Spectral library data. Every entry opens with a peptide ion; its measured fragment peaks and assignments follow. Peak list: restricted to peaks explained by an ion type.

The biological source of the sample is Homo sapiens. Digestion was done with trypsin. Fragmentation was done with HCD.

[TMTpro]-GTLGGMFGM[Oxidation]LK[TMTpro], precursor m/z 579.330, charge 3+
120.081; 100 = imm(F)
205.064; 11 = internal-GM[Oxidation]
205.097; 3 = internal-FG
305.215; 21 = cleaved tag
352.132; 5 = internal-FGM[Oxidation]
362.237; 9 = b1
451.321; 95 = y1
463.284; 14 = b2
548.374; 4 = a3
564.405; 33 = y2
576.367; 8 = b3
633.391; 9 = b4
647.441; 5 = y3-CH4SO
690.410; 71 = b5
704.465; 14 = y4-CH4SO
711.439; 4 = y3
768.459; 7 = y4
793.457; 14 = a6
821.450; 41 = b6
968.523; 3 = b7
1025.548; 5 = b8
Probability correct: 0.99

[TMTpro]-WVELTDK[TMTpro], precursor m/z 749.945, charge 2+
159.092; 8 = imm(W)
305.216; 61 = cleaved tag
451.322; 92 = y1
463.301; 46 = a1
491.295; 100 = b1
562.367; 12 = a2
566.349; 33 = y2
590.363; 53 = b2
667.395; 44 = y3
691.409; 13 = a3
719.406; 93 = b3
780.479; 34 = y4
804.492; 7 = a4
832.490; 45 = b4
905.545; 5 = a5
909.522; 41 = y5
915.519; 6 = b5-H2O
933.538; 18 = b5
1008.589; 39 = y6
1030.550; 6 = b6-H2O
1048.566; 43 = b6
Probability correct: 0.99